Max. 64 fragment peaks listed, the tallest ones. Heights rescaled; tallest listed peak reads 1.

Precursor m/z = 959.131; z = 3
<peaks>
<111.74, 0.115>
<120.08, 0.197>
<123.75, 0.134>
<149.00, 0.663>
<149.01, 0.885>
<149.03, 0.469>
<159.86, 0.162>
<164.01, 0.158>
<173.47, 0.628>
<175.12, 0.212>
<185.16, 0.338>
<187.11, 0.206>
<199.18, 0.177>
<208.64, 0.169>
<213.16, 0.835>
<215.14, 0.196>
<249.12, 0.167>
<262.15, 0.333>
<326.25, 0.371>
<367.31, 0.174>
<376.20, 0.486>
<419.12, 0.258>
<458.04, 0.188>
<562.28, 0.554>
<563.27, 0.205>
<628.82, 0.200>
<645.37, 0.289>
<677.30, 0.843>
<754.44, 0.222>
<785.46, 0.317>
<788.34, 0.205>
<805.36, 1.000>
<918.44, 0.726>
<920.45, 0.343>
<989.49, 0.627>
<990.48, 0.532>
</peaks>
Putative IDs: {"VLILDEATSALDVQC(+58.01)EQALQDWNSR": "90%"}
Modifications: carboxymethylation on C15 | Elemental formula: C122H195N33O45S | Monoisotopic mass: 2874.3706 Da | Intensity explained: 52% | Stretches of unproven order: V1-L2, L4-A7, T8-Q17
Annotated peaks:
ion	m/z
y1	175.12
a2	185.16
b2	213.16
y2	262.15
b3	326.25
y3	376.20
internal-QC(+58.01)E	419.12
y4	562.28
y5	677.30
b7	754.44
y6-NH3	788.34
y6	805.36
y7	918.44
y8	989.49

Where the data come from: Material from Homo sapiens was analysed. Experimental condition: material: immortalized podocytes, streptavidin pulldown. Proteolysis: trypsin. Which instrument? Orbitrap Fusion.